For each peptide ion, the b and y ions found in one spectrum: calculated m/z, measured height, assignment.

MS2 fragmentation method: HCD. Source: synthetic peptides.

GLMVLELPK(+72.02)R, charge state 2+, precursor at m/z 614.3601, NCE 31
171.113 66 b2+
175.119 55 y1+
302.153 49 b3+
401.222 11 b4+
414.253 11 y6++
472.288 47 y3+
514.306 5 b5+
585.372 38 y4+
643.348 2 b6+
714.414 79 y5+
756.432 1 b7+
827.499 100 y6+
926.567 34 y7+
1057.607 10 y8+

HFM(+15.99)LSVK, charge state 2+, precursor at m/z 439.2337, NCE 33
147.113 100 y1+
246.181 34 y2+
285.135 80 b2+
316.647 16 b5++
333.213 27 y3+
432.170 39 b3+
446.297 14 y4+
545.254 21 b4+
593.333 12 y5+
632.286 22 b5+
731.354 3 b6+
740.401 23 y6+

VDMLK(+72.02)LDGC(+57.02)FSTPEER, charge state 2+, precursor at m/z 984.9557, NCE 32
175.119 100 y1+
215.103 35 b2+
304.162 76 y2+
346.143 84 b3+
433.204 4 y3+
530.257 62 y4+
541.732 59 y9++
631.305 18 y5+
659.343 3 b5+
669.807 3 b11++
718.337 30 y6+
772.427 5 b6+
865.405 60 y7+
877.908 14 y14++
1025.436 20 y8+
1082.457 27 y9+
1197.484 4 y10+

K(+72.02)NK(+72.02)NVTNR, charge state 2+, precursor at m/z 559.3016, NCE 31
175.119 30 y1+
289.162 27 y2+
315.166 58 b2+
390.210 82 y3+
402.222 6 y6++
459.244 6 y7++
472.246 2 b7++
489.278 30 y4+
515.282 39 b3+
603.321 77 y5+
629.325 10 b4+
728.394 10 b5+
803.437 100 y6+
829.441 2 b6+
917.480 86 y7+

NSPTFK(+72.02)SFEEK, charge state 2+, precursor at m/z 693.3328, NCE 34
147.113 100 y1+
202.082 46 b2+
276.155 22 y2+
299.135 14 b3+
552.266 33 y4+
592.795 22 y9++
639.298 35 y5+
839.415 20 y6+
986.483 42 y7+
1087.531 31 y8+
1184.583 90 y9+

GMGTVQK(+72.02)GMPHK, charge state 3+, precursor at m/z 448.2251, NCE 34
147.113 16 y1+
189.069 22 b2+
246.091 2 b3+
284.172 26 y2+
381.224 100 y3+
385.205 2 y6++
446.207 1 b5+
449.234 13 y7++
498.768 6 y8++
512.265 5 y4+
569.286 52 y5+
577.803 2 y10++
769.403 52 y6+
897.461 19 y7+
996.530 9 y8+

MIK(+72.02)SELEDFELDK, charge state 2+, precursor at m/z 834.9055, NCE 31
147.113 100 y1+
245.132 39 b2+
262.140 22 y2+
375.224 22 y3+
445.248 66 b3+
504.266 26 y4+
532.280 19 b4+
569.269 6 y9++
651.335 33 y5+
712.843 8 y11++
766.362 19 y6+
769.385 5 y12++
895.404 37 y7+
903.449 1 b7+
1008.488 36 y8+
1137.531 17 y9+
1224.563 76 y10+
1424.679 21 y11+

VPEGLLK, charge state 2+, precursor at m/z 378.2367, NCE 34
147.113 100 y1+
197.128 15 b2+
260.197 32 y2+
328.703 34 y6++
373.281 4 y3+
383.193 16 b4+
430.302 23 y4+
559.345 29 y5+
656.398 25 y6+

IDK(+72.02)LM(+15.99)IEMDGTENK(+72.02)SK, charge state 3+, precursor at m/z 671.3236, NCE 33
147.113 44 y1+
229.118 22 b2+
234.145 29 y2+
345.181 26 b5++
429.234 100 b3+
434.261 26 y3+
542.318 59 b4+
548.304 66 y4+
677.346 37 y5+
689.354 89 b5+
778.394 28 y6+
802.438 21 b6+
835.416 89 y7+
931.480 17 b7+
950.443 94 y8+
1081.483 71 y9+
1210.526 10 y10+

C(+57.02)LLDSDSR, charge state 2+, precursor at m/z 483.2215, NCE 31
175.119 25 y1+
232.609 1 y4++
262.151 63 y2+
274.122 37 b2+
346.664 1 y6++
377.178 5 y3+
387.206 13 b3+
464.210 26 y4+
579.237 44 y5+
692.321 100 y6+
805.405 12 y7+